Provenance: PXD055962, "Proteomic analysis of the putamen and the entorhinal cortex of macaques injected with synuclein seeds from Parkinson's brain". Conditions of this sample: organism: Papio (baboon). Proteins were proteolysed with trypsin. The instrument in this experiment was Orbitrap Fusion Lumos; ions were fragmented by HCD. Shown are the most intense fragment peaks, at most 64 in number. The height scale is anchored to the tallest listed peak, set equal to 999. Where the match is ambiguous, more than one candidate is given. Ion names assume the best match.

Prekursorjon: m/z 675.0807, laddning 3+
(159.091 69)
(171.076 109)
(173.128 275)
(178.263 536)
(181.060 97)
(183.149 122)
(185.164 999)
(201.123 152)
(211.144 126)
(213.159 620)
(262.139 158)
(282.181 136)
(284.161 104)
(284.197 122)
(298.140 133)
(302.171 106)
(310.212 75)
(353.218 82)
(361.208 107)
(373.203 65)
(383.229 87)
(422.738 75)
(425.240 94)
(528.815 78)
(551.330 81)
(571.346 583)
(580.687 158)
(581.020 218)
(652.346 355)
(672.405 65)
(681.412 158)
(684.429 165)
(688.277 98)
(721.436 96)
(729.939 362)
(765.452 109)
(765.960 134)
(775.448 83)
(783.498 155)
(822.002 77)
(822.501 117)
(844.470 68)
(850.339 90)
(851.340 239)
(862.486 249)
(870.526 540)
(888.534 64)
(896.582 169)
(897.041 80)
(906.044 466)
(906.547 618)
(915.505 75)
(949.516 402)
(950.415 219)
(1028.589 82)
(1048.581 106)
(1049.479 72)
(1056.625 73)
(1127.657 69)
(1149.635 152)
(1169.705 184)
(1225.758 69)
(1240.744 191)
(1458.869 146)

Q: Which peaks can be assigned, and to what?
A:
183.149	internal-PL-28
185.164	a2
211.144	internal-PL
213.159	b2
262.139	y2
282.181	internal-APL
284.197	b3
310.212	internal-VIP
353.218	internal-APLA
361.208	y3
425.240	internal-PLVD
571.346	y5
580.687	y16^3+
581.020	y16^3+ M+1
672.405	y12-18^2+
681.412	y12^2+
684.429	y6
729.939	y13^2+
765.452	y14^2+
765.960	y14^2+ M+1
783.498	y7
822.002	y15^2+
822.501	y15^2+ M+1
870.526	y16^2+
896.582	y8
897.041	y17-18^2+
906.044	y17^2+
906.547	y17^2+ M+1
1028.589	b10
1127.657	b11
1240.744	b12
1458.869	y13

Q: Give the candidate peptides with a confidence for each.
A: LVAPLAPHTQVLVIPLVDK (confidence 99%)
Probably mixed in: SITVSPIPFFNK/2 at m/z 675.38, with b2 201.123, b3 302.171, y5 652.346, y7 862.486, y8 949.516, y9 1048.581, y10 1149.635